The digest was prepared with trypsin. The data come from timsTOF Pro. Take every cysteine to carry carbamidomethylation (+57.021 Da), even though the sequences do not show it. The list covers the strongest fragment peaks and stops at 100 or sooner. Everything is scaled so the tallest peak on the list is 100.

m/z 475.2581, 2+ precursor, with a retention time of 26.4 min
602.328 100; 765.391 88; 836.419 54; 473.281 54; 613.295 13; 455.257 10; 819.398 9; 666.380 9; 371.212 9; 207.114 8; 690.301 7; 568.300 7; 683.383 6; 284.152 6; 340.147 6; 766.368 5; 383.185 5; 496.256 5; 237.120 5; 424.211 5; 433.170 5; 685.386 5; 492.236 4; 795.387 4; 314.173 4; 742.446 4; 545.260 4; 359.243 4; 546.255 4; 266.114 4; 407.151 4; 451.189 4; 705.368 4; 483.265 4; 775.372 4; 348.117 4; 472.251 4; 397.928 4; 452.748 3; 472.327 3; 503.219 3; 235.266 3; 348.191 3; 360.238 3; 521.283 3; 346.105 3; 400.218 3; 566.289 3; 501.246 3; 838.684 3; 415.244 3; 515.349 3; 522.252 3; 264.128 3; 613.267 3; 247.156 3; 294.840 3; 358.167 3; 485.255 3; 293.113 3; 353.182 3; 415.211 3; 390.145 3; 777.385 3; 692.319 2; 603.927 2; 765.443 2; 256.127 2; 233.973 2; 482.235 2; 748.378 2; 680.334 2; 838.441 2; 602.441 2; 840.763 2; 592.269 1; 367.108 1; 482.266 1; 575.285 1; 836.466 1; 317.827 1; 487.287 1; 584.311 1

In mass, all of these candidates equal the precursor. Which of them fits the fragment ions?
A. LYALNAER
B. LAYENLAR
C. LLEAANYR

Answer: B

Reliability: confident
Peak annotations:
m/z 293.113: int YE
m/z 348.191: b3
m/z 359.243: y3
m/z 473.281: y4
m/z 584.311: y5-H2O
m/z 602.328: y5
m/z 765.391: y6
m/z 819.398: y7-NH3
m/z 836.419: y7